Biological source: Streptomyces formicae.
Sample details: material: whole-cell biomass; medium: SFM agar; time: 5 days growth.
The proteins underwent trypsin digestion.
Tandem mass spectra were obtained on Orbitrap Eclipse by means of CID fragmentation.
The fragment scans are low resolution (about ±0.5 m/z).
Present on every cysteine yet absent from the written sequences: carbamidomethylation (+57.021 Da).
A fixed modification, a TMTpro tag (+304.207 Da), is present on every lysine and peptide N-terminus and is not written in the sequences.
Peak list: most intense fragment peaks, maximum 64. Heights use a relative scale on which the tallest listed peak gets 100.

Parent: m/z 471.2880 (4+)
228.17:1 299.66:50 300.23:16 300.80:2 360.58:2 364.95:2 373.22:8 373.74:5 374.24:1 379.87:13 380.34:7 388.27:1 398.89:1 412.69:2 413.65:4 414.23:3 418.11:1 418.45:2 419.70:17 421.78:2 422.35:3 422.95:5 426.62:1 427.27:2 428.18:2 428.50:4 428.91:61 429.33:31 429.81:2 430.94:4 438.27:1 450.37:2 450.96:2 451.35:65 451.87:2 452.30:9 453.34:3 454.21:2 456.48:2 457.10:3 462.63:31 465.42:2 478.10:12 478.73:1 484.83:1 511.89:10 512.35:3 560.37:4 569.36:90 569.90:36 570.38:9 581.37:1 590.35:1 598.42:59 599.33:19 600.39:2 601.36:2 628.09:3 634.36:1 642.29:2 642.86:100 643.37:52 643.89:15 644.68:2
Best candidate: IGDKDFFK
Posterior probability: 95%
Molecular formula: C70[13C]21H143N13[15N]6O22 | Precursor error: +2.5 ppm | Matched intensity: 49% | From protein: Aminopeptidase N (KY5_5634, A0A291QGC1) | Protein positions: 409-416 | Species: Streptomyces formicae | Order not fixed by the main ion series: G2-K4
Annotated peaks: 299.66 is y2^2+ | 418.45 is b1 | 430.94 is y4^2+ | 451.35 is y1 | 511.89 is b4^2+ | 569.36 is b5^2+ | 598.42 is y2 | 599.33 is y2 13C | 642.86 is b6^2+